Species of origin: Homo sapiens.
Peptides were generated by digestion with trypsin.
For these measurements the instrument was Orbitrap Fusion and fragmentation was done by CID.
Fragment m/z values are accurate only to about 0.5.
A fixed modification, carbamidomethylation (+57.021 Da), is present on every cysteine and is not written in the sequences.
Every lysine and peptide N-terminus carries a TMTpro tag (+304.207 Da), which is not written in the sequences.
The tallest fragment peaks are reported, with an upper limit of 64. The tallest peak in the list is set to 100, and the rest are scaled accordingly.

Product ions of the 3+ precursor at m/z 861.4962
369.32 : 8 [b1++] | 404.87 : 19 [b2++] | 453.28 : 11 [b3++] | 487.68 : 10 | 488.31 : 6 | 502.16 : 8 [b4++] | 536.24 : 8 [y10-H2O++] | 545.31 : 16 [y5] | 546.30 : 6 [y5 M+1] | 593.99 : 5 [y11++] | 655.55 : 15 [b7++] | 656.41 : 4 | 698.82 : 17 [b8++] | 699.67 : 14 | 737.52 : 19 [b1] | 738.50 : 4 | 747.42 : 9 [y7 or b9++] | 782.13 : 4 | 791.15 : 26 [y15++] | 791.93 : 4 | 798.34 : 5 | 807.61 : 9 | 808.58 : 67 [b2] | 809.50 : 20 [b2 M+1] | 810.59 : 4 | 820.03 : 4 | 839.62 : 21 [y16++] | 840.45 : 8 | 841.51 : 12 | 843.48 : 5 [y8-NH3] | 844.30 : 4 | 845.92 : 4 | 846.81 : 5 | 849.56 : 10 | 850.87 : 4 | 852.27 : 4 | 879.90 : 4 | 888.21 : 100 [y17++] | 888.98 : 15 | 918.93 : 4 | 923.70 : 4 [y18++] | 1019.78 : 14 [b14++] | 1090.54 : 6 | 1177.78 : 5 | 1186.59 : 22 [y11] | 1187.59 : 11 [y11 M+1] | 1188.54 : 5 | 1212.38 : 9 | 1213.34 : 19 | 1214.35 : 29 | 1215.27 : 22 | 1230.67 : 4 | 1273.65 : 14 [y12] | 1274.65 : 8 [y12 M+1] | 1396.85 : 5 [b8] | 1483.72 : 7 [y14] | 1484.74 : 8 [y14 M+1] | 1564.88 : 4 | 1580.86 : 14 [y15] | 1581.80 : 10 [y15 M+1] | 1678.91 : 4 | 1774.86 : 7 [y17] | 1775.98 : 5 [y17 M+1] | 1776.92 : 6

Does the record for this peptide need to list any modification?
Nope.

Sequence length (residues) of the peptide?
It has 19 residues.

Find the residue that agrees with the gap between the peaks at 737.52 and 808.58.
The difference is 71.06, which corresponds to alanine (A), residue mass 71.04.

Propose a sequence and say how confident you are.
KAPPPPISPTQLSDVSSPR
Estimated confidence: 0.99

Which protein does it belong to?
Ankycorbin (RAI14, Q9P0K7), residues 274 to 292.

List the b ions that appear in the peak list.
b1, b2, b3, b4, b7, b8 and b14.

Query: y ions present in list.
y5, y11, y12, y14, y15, y16, y17 and y18.